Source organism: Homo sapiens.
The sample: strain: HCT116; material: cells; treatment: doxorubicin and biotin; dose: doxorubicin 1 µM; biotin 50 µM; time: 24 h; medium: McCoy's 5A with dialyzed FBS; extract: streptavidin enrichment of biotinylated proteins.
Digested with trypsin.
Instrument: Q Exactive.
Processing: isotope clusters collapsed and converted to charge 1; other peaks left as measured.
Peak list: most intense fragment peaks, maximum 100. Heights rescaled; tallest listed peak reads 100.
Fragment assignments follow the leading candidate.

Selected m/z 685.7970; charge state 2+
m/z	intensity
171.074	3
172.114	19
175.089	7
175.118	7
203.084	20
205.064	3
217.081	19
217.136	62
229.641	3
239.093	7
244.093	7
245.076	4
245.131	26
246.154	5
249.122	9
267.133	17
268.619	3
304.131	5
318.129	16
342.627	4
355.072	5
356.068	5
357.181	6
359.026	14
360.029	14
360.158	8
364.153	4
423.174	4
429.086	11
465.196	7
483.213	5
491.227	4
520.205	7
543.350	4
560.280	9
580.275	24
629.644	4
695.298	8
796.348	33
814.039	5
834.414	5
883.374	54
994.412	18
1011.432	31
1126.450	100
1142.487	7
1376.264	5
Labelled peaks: y1 (175.118); y4 (580.275); y5 (695.298); y6 (796.348); y7 (883.374); y8 (1011.432); y9 (1126.450); b2 (245.131); b3 (360.158); y8-NH3 (994.412); a2 (217.136); int. TD (217.081); int. DQ (244.093)
Best candidate: MLDQSTDFEER
Match confidence: 99%
Other candidates: nothing close
Modifications: none
Formula: C56H87N15O23S
Error: -1.9 ppm
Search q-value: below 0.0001
Protein: Smoothelin (SMTN, P53814)
Location: 595-605
Organism: Homo sapiens